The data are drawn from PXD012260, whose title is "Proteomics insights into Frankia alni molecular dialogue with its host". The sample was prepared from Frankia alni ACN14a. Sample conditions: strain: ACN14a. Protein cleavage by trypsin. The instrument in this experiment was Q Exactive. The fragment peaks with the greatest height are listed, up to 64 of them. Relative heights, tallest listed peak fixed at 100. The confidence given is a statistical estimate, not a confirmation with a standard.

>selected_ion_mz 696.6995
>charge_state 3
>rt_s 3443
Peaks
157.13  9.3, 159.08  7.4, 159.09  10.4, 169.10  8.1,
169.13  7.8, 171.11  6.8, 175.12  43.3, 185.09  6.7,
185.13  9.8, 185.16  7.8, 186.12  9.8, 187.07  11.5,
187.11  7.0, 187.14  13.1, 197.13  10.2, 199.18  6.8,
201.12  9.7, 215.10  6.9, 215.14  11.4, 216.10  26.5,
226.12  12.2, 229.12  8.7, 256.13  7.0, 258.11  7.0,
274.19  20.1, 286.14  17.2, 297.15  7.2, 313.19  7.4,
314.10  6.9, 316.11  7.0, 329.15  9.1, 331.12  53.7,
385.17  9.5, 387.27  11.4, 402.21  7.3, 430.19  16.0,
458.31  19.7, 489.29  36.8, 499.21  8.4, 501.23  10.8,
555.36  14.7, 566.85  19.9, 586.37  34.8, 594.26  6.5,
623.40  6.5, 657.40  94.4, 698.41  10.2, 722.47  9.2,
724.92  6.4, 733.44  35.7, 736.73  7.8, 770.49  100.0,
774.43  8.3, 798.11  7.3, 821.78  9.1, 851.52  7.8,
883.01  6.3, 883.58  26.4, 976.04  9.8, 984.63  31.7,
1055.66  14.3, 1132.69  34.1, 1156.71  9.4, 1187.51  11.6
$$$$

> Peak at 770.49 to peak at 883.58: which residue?
Observed 113.09, residue mass 113.08, matched to leucine or isoleucine (L/I).

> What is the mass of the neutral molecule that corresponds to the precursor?
With 1.00728 as the proton mass, (m/z − 1.00728) × 3 = 2087.077 Da.

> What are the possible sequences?
TNDVAGDGTTTATILAQALVR
Match probability: 0.99

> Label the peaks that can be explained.
- 770.49: y7
- 657.40: y6
- 331.12: b3
- 175.12: y1
- 586.37: y5
- 984.63: y9
- 216.10: b2
- 883.58: y8
- 274.19: y2
- 458.31: y4
- 286.14: int(DVA)
- 430.19: b4
- 1055.66: y10
- 187.14: int(TI-28)
- 1187.51: b13-18
- 215.14: int(TI)
- 387.27: y3
- 501.23: b5
- 197.13: int(TI-18)
- 185.13: int(LA)
- 1156.71: y11
- 157.13: int(LA-28)
- 329.15: int(NDV)
- 313.19: int(LAQ)
- 159.08: int(GT)
- 187.11: int(DV-28)
- 314.10: b3-17
- 215.10: int(DV)
- 171.11: int(VA)

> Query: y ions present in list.
y1, y2, y3, y4, y5, y6, y7, y8, y9, y10 and y11.

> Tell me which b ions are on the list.
b2, b3, b4 and b5.

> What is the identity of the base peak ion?
m/z 770.49 is assigned as y7, that is, the last 7 residues (LAQALVR), charge 1+.

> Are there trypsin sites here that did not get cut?
It has none.